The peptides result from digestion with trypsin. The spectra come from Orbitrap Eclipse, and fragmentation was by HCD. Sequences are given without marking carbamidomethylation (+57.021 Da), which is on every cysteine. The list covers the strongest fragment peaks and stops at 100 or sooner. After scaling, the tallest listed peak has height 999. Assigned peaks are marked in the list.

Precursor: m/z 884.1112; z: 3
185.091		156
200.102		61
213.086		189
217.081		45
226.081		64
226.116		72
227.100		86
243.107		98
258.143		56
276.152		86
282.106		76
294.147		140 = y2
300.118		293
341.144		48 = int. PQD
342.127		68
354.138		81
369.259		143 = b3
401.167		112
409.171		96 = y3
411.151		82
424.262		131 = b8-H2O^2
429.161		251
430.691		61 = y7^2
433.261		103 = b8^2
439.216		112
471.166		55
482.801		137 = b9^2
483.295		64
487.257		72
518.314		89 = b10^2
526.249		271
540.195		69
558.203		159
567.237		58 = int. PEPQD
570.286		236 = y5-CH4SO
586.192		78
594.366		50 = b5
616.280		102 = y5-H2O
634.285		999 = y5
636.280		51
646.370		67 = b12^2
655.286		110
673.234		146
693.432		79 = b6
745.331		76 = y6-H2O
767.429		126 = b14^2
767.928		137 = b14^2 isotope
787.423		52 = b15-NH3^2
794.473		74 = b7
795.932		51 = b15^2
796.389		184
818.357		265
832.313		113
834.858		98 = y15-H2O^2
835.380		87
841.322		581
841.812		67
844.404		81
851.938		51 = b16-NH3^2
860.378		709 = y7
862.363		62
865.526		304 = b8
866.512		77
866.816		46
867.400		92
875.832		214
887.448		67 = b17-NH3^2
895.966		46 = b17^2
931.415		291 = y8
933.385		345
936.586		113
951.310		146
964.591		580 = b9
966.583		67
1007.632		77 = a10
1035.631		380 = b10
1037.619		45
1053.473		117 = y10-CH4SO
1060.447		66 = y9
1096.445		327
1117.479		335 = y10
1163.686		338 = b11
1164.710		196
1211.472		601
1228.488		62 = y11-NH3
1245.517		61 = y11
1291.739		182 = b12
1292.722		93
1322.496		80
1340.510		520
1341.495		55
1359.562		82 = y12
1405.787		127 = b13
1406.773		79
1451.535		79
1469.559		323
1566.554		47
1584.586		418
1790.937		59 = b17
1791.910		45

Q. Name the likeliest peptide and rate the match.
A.
1. VLRPQVTAVAQQNQGEAPEPQDM(ox)K | 99%

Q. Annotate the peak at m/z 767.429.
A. Peak at m/z 767.429, assigned b14^2: the first 14 residues (VLRPQVTAVAQQNQ), charge 2+.

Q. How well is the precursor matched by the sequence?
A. m/z calculated: 884.1133. Resulting error: -2.4 ppm.

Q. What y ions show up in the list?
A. y2, y3, y5, y7, y8, y9, y10, y11 and y12.

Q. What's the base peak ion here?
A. The peak at m/z 634.285 belongs to y5, i.e. the last 5 residues (PQDMK), charge 1+.